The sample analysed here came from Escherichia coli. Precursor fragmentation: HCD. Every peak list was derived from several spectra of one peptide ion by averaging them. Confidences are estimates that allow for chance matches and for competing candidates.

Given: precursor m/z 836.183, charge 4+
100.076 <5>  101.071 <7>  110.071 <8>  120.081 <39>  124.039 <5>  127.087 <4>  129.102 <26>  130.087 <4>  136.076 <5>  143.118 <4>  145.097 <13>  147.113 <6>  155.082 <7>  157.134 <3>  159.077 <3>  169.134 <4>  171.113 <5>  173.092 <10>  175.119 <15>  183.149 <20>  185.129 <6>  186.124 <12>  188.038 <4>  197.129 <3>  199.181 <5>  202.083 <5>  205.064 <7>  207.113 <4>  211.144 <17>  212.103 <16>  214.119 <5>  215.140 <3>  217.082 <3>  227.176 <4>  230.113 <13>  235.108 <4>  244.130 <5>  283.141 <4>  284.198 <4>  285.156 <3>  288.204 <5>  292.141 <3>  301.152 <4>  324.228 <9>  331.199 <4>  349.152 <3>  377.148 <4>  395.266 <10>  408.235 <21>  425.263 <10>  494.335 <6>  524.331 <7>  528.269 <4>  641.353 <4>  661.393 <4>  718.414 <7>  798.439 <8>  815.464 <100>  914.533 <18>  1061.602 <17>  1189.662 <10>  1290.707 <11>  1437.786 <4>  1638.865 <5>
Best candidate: ATGM[+15.9949]TDADFGKPIIAVVNSFTQFVPGHVHLR
Probability correct: 99%
Monoisotopic mass: 3340.7027 Da; Explained intensity: 88%; Protein match: Dihydroxy-acid dehydratase (ilvD, P05791); Position in protein: 24-54; Protein's organism: Escherichia coli; Residues whose order the peaks leave open: A1-T2, T5-V17, N18-S19
Fragment ions:
101.071 imm(Q)
110.071 imm(H)
120.081 imm(F)
143.118 internal AV-28
145.097 a2
155.082 b2-18
157.134 internal IA-28
159.077 internal TG
169.134 internal VP-28
171.113 internal AV
173.092 b2
175.119 y1
183.149 internal PI-28
185.129 internal IA
186.124 internal GK
197.129 internal VP
199.181 internal II-28
202.083 internal NS
205.064 internal GM[+15.9949]
207.113 internal SF-28
211.144 internal PI
212.103 b3-18
214.119 internal VN
217.082 internal TD
227.176 internal II
230.113 b3
235.108 internal SF
283.141 internal VNS-18
284.198 internal IAV
288.204 y2
292.141 internal PGH
301.152 internal VNS
324.228 internal PII
331.199 y5(2+)
349.152 a4
377.148 b4
395.266 internal PIIA
408.235 y7(2+)
425.263 y3
494.335 internal PIIAV
524.331 y4
528.269 internal PGHVH
641.353 internal PGHVHL
661.393 y5
718.414 y6
798.439 y7-17
815.464 y7
914.533 y8
1061.602 y9
1189.662 y10
1290.707 y11
1437.786 y12
1638.865 y14